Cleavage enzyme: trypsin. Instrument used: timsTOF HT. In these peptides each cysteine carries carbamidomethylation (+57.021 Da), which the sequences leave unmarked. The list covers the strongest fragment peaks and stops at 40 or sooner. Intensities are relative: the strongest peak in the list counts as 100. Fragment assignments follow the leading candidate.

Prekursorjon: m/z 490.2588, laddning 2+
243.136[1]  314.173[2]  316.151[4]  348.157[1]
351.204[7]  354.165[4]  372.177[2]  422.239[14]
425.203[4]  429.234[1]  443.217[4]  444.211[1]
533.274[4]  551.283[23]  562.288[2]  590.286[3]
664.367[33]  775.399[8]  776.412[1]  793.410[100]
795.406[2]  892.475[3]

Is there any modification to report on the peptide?
No, there is none to report.

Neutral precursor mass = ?
M = (m/z − 1.00728) × 2 = 978.503 Da.

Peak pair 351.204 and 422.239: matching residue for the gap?
A gap of 71.035 fits alanine (A), residue mass 71.037.

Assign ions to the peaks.
243.136 internal EI, 314.173 internal IEA, 316.151 b3, 348.157 internal EAF, 351.204 y3, 354.165 internal EIE-H2O, 372.177 internal EIE, 422.239 y4, 429.234 b4, 443.217 internal EIEA, 533.274 y5-H2O, 551.283 y5, 664.367 y6, 775.399 y7-H2O, 793.410 y7, 892.475 y8

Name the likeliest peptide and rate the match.
- SVEIEAFGK | confident

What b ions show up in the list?
b3 and b4.

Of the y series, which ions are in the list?
y3, y4, y5, y6, y7 and y8.

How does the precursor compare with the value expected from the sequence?
Calculated m/z: 490.2584; error: +0.9 ppm.

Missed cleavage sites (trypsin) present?
Zero.